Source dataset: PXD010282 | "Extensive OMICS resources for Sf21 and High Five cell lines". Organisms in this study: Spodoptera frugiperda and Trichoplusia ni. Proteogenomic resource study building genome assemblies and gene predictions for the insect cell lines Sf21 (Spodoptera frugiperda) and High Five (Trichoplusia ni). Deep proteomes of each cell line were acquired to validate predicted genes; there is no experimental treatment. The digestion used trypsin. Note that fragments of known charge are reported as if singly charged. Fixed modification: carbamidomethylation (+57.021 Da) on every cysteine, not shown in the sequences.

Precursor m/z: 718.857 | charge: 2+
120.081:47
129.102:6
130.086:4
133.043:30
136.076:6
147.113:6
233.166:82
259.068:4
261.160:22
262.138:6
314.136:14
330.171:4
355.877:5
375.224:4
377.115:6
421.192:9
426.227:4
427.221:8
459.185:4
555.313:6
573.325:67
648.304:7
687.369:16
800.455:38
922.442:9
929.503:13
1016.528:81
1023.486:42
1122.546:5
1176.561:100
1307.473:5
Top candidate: FLCSELNPTLDK
How sure: very high
PTMs: only the fixed ones | Explained intensity: 84% | Bonds covered: 9 of 11 | Observed mass: 1435.699 Da
Matched peaks: 1176.561 y10; 233.166 a2; 1016.528 y9; 573.325 y5; 120.081 immonium F; 800.455 y7; 133.043 immonium C(cam); 261.160 b2; 687.369 y6; 929.503 y8; 421.192 b3; 427.221 int. PTLD; 147.113 y1; 262.138 y2; 555.313 y5-H2O; 129.102 y1-H2O; 377.115 int. CSE; 130.086 y1-NH3; 375.224 y3